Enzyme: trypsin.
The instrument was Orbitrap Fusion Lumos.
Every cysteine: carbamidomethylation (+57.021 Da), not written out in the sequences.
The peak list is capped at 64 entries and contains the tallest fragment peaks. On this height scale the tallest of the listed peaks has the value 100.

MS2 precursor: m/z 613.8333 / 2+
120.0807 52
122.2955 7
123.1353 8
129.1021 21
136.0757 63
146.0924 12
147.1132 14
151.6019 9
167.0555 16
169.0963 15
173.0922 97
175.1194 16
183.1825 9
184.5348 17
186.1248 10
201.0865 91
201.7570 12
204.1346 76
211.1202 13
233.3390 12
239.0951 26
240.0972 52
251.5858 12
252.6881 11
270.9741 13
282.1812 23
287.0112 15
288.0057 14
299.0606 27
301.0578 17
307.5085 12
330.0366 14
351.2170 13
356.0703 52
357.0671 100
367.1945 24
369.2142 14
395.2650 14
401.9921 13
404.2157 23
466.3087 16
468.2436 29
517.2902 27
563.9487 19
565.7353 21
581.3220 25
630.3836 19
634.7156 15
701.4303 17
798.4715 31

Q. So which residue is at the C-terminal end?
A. Lysine, K.

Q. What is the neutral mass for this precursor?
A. A neutral mass of 1225.652 Da follows from (m/z − 1.00728) × 2.

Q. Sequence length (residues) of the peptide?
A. Peptide length = 12 residues.

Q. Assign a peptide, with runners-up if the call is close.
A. AEIDPALLAEGK
ID confidence: secure, 99%

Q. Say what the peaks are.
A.
  129.1021 y1-18
  147.1132 y1
  173.0922 a2
  186.1248 y2-18
  201.0865 b2
  204.1346 y2
  282.1812 PAL internal
  351.2170 y7^2+
  395.2650 PALL internal
  404.2157 y4
  517.2902 y5
  630.3836 y6
  701.4303 y7
  798.4715 y8

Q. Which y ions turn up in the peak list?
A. y1, y2, y4, y5, y6, y7 and y8.